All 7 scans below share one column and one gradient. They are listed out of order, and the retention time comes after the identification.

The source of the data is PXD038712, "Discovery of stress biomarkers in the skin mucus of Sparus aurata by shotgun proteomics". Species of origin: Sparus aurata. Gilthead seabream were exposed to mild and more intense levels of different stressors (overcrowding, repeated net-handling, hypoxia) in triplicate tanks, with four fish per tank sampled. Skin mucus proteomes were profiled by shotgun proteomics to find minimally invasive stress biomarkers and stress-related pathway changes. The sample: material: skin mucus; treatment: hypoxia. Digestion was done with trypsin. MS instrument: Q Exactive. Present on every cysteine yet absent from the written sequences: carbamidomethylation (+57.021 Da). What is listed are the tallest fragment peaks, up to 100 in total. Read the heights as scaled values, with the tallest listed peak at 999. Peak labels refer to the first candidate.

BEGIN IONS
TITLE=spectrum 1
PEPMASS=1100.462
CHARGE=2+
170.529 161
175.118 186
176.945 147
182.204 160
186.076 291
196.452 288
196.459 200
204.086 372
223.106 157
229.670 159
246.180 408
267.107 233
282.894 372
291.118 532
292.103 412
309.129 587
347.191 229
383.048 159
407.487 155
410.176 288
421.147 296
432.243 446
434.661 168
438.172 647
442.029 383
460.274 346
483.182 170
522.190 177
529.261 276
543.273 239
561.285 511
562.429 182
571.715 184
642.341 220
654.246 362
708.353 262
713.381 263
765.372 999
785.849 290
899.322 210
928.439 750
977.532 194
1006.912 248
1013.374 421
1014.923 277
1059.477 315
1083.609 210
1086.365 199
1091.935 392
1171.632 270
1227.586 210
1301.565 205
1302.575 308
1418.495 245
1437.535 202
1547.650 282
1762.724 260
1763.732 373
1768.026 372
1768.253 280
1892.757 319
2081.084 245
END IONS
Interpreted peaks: 246.180 = y2+; 267.107 = HE internal; 291.118 = b3-H2O+; 292.103 = b3-NH3+; 309.129 = b3+; 410.176 = a4+; 421.147 = b4-NH3+; 432.243 = y4+; 438.172 = b4+; 483.182 = HETD internal; 522.190 = b5-NH3+; 543.273 = y5-H2O+; 561.285 = y5+; 654.246 = b6+; 708.353 = y6+; 765.372 = y7+; 899.322 = b8+; 928.439 = y8+; 1013.374 = b9+; 1014.923 = y17++; 1059.477 = y9+; 1091.935 = parent-NH3++; 1301.565 = y11+; 1302.575 = y11+ M+1; 1418.495 = b12-NH3+; 1762.724 = y15+; 1763.732 = y15+ M+1
Best match: GNHETDNMNQMYGFEGEVK
Probability correct: 0.99
Also possible: none
Retention time: 73.1 min

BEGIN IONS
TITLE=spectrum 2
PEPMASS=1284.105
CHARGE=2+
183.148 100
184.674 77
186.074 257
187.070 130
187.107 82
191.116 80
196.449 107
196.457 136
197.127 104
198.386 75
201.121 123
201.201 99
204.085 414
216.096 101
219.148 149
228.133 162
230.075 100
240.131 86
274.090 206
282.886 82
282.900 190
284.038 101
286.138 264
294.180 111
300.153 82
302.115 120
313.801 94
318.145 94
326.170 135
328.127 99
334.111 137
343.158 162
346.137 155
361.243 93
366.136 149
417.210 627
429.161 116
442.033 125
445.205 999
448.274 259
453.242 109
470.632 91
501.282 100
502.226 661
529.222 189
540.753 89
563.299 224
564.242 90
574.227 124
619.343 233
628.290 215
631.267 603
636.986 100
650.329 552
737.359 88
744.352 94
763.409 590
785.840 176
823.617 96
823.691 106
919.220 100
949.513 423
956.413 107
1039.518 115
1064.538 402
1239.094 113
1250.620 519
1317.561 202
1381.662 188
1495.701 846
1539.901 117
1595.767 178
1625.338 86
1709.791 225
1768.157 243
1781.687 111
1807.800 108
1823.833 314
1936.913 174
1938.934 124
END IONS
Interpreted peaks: 187.070 = GE internal; 187.107 = SV internal; 201.121 = LS internal; 228.133 = IN internal; 230.075 = ND internal; 286.138 = VGE internal; 300.153 = GEI internal; 318.145 = a3+; 328.127 = b3-H2O+; 343.158 = IND internal; 346.137 = b3+; 361.243 = y3+; 417.210 = a4+; 445.205 = b4+; 448.274 = y4+; 502.226 = b5+; 563.299 = y5+; 631.267 = b6+; 650.329 = y6+; 744.352 = b7+; 763.409 = y7+; 949.513 = y9+; 1064.538 = y10+; 1250.620 = y11+; 1317.561 = b12+; 1381.662 = y12+; 1495.701 = y13+; 1709.791 = y15+; 1823.833 = y16+; 1936.913 = y17+
Best match: [Gln->pyro-Glu]-QSFVGEINDVNMWDSVLSDSTIK
Probability correct: 0.99
Also possible: none
Retention time: 153.0 min

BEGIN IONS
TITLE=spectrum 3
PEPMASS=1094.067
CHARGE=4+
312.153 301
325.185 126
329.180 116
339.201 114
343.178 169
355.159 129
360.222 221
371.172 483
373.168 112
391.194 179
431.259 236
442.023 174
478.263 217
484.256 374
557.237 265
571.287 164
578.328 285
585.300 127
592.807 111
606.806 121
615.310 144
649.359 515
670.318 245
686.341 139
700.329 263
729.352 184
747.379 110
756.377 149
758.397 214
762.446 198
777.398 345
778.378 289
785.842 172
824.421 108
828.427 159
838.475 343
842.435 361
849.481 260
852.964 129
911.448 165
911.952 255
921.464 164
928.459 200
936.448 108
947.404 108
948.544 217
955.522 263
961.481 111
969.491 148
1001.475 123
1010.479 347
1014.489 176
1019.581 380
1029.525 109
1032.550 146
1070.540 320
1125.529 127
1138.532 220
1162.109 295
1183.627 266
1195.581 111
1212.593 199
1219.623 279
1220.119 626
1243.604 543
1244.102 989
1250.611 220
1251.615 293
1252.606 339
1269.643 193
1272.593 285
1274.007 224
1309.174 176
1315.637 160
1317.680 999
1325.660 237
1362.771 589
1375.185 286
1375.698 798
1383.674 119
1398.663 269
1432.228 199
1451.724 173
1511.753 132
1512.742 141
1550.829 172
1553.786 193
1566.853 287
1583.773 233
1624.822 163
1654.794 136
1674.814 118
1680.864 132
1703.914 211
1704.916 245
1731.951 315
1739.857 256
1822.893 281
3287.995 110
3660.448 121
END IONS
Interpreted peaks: 312.153 = DPV internal; 325.185 = y6++; 360.222 = y3+; 371.172 = PCI internal; 373.168 = VDGT internal; 431.259 = y4+; 484.256 = PCIL internal; 557.237 = b5+; 578.328 = y5+; 585.300 = PCILT internal; 649.359 = y6+; 670.318 = b6+; 700.329 = PCILTD internal; 747.379 = b13-H2O++; 756.377 = b13++; 762.446 = y7+; 849.481 = y8+; 936.448 = b25+++; 948.544 = y9+; 1014.489 = b9+; 1019.581 = y10+; 1032.550 = y19++; 1162.109 = y22++; 1212.593 = b11+; 1219.623 = y23++; 1220.119 = y23++ M+1; 1309.174 = y25-NH3++; 1317.680 = y25++; 1362.771 = y13+; 1375.185 = y26++; 1375.698 = y26++ M+1; 1398.663 = b12+; 1511.753 = b13+; 1566.853 = y15+; 1624.822 = b14+; 1703.914 = y16+; 1704.916 = y16+ M+1; 1739.857 = b15+
Best match: GEPCILTDKPTWIIDPVDGTTNFVHGFPFVAVSIAFAVNK
Probability correct: 0.99
Also possible: none
Retention time: 153.3 min

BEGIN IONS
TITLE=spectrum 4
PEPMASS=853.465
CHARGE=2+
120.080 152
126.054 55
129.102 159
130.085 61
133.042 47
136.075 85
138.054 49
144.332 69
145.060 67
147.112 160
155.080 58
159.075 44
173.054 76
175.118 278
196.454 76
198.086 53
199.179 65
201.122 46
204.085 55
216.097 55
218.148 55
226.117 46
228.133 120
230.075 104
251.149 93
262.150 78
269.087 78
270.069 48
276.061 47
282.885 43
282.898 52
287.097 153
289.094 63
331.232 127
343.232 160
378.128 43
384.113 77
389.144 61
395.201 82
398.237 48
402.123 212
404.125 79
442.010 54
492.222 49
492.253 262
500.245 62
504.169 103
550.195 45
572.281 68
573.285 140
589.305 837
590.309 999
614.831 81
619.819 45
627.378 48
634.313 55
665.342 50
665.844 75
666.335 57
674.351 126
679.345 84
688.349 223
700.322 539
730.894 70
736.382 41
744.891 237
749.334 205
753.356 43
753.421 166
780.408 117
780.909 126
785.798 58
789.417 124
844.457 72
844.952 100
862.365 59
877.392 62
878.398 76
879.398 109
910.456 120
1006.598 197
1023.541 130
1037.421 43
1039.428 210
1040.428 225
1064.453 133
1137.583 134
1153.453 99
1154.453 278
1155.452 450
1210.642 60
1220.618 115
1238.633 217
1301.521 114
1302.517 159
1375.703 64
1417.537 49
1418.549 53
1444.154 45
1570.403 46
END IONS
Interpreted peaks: 129.102 = y1-H2O+; 130.085 = y1-NH3+; 147.112 = y1+; 201.122 = y2-NH3+; 218.148 = y2+; 331.232 = y3+; 500.245 = LRDD internal; 619.819 = b11++; 679.345 = b12-H2O++; 688.349 = b12++; 700.322 = b6+; 736.382 = b13-NH3++; 744.891 = b13++; 753.421 = y13++; 780.408 = b14++; 780.909 = b14++ M+1; 844.457 = parent-H2O++; 844.952 = parent-NH3++; 910.456 = b8+; 1006.598 = y9+; 1023.541 = b9+; 1137.583 = b10+; 1210.642 = a11+; 1220.618 = b11-H2O+; 1238.633 = b11+
Best match: AELRDDPIINTHLAK
Probability correct: 0.99
Also possible: none
Retention time: 55.6 min

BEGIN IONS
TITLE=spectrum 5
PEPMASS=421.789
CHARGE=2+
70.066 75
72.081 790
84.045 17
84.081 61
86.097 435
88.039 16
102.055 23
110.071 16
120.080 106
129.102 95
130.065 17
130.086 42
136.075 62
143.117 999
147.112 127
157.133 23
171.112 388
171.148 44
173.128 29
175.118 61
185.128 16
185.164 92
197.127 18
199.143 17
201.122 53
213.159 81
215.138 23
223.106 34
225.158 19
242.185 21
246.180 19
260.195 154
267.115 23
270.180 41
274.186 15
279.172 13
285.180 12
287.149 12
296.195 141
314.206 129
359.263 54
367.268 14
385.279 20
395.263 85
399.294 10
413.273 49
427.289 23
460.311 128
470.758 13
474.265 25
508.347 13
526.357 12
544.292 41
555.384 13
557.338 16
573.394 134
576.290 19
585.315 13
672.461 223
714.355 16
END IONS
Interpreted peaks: 72.081 = imm(V); 84.081 = imm(K-NH3); 86.097 = imm(L/I); 129.102 = y1-H2O+; 130.086 = y1-NH3+; 143.117 = a2+; 147.112 = y1+; 171.112 = b2+; 171.148 = VV-CO internal; 173.128 = TV-CO internal; 185.164 = VL-CO internal; 197.127 = LT-H2O internal; 199.143 = VV internal; 201.122 = TV internal; 213.159 = VL internal; 215.138 = LT internal; 242.185 = a3+; 260.195 = y2+; 270.180 = b3+; 296.195 = VLT-H2O internal; 314.206 = VLT internal; 359.263 = y3+; 413.273 = parent-NH3++; 427.289 = LTVL internal; 460.311 = y4+; 555.384 = y5-H2O+; 573.394 = y5+; 672.461 = y6+
Best match: AVVLTVLK
Probability correct: 0.99
Also possible: none
Retention time: 68.9 min

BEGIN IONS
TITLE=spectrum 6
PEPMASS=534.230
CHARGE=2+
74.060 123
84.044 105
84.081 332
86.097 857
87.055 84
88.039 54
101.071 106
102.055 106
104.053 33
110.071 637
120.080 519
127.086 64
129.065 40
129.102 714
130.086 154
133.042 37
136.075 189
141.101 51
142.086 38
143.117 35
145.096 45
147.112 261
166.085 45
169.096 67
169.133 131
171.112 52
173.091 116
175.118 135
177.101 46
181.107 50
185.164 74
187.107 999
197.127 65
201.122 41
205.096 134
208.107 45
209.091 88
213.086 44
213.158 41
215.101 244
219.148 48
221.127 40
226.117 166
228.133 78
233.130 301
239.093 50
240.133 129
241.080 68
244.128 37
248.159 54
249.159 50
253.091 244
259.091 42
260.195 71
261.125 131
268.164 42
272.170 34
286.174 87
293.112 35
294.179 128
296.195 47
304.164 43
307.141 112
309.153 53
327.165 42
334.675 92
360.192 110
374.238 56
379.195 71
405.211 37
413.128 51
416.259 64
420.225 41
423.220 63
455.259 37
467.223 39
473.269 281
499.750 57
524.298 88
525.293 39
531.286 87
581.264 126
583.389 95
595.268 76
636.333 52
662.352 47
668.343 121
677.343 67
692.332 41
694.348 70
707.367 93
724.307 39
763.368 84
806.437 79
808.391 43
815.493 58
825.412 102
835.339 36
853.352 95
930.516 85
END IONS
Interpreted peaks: 84.044 = imm(E-H2O); 84.081 = imm(K-NH3); 88.039 = a1+; 102.055 = imm(E); 120.080 = imm(F); 166.085 = y1+; 187.107 = a2+; 215.101 = b2+; 294.179 = y2+; 405.211 = y3-H2O+; 423.220 = y3+; 595.268 = y5+; 724.307 = y6+; 835.339 = y7-H2O+; 853.352 = y7+
Best match: DVEEGDEKF
Probability correct: 0.99
Also possible: none
Probable second peptide in the scan: HDTININLK (2+), giving 147.112 = y1+; 253.091 = b2+; 260.195 = y2+; 374.238 = y3+; 467.223 = b4+; 581.264 = b5+; 694.348 = b6+; 808.391 = b7+; 815.493 = y7+; 930.516 = y8+
Retention time: 40.5 min

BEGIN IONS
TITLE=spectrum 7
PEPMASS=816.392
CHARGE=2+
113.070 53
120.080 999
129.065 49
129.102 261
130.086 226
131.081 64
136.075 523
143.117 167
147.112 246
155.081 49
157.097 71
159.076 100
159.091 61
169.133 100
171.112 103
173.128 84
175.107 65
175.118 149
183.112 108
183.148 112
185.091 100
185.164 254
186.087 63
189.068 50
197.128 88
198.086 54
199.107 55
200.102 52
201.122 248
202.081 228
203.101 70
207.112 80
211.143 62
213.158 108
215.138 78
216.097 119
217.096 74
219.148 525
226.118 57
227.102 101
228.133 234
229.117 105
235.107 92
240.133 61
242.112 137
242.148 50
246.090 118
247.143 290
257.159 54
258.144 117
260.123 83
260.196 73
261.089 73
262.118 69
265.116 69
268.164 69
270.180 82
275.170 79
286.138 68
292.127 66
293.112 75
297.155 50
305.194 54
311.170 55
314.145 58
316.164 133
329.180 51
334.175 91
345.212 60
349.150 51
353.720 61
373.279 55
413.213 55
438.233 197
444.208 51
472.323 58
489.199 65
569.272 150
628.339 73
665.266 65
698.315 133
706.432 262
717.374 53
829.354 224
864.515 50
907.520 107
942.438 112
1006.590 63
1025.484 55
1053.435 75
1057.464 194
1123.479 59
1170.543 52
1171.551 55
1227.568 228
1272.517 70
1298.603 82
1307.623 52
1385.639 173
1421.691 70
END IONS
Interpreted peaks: 120.080 = imm(F); 129.065 = AG internal; 129.102 = y1-H2O+; 130.086 = y1-NH3+; 131.081 = SA-CO internal; 136.075 = imm(Y); 143.117 = GL-CO internal; 147.112 = y1+; 159.076 = SA internal; 171.112 = GL internal; 198.086 = SAG-H2O internal; 201.122 = LD-CO internal; 207.112 = FS-CO internal; 216.097 = SAG internal; 217.096 = FS-H2O internal; 219.148 = a2+; 229.117 = LD internal; 235.107 = FS internal; 242.148 = AGL internal; 247.143 = b2+; 257.159 = y2-H2O+; 258.144 = y2-NH3+; 261.089 = ME internal; 275.170 = y2+; 286.138 = GLD internal; 292.127 = YQ internal; 316.164 = b3-H2O+; 329.180 = SAGL internal; 334.175 = b3+; 438.233 = y3+; 489.199 = DIME internal; 569.272 = y4+; 698.315 = y5+; 829.354 = y6+; 942.438 = y7+; 1057.464 = y8+; 1170.543 = y9+; 1171.551 = y9+ M+1; 1227.568 = y10+; 1298.603 = y11+; 1385.639 = y12+
Best match: VFSAGLDIMEMYQK
Probability correct: 0.99
Also possible: none
Retention time: 138.4 min